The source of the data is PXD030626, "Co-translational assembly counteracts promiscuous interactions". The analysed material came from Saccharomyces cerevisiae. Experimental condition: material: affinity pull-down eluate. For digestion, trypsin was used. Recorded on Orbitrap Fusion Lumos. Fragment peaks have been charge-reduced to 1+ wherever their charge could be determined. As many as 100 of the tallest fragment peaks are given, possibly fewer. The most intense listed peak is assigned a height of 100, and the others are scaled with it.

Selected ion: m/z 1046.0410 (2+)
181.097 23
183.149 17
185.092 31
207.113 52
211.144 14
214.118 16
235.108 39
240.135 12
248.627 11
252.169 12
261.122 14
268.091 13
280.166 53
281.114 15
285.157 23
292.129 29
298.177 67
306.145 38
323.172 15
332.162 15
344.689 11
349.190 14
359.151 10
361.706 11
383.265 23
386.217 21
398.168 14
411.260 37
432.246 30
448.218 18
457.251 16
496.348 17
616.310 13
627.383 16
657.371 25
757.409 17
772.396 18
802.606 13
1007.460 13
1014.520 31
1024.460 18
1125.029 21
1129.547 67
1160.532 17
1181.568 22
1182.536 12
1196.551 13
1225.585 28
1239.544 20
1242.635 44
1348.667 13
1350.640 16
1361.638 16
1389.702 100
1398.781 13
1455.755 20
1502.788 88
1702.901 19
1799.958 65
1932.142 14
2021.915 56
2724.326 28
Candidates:
  YQPSIIFIDEIDSIAPNR, probability 99%
Mods: none | Calculated monoisotopic mass: 2090.0684 Da | Intensity explained: 43% | Backbone bonds with an ion: 11 of 17 | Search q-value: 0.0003 | From protein: ATPase family gene 2 protein (AFG2, P32794) | Position in protein: 337-354 | Order not shown by the fragments: Y1-Q2, S4-I5, E10-I11, S13-I14, P16-R18
Matched peaks:
mz,ion
280.166,internal-PSI-18
292.129,b2
298.177,internal-PSI
386.217,y3
411.260,internal-PSII
457.251,y4
657.371,y6
772.396,y7
1014.520,y9
1129.547,y10
1242.635,y11
1389.702,y12
1502.788,y13
1702.901,y15
1799.958,y16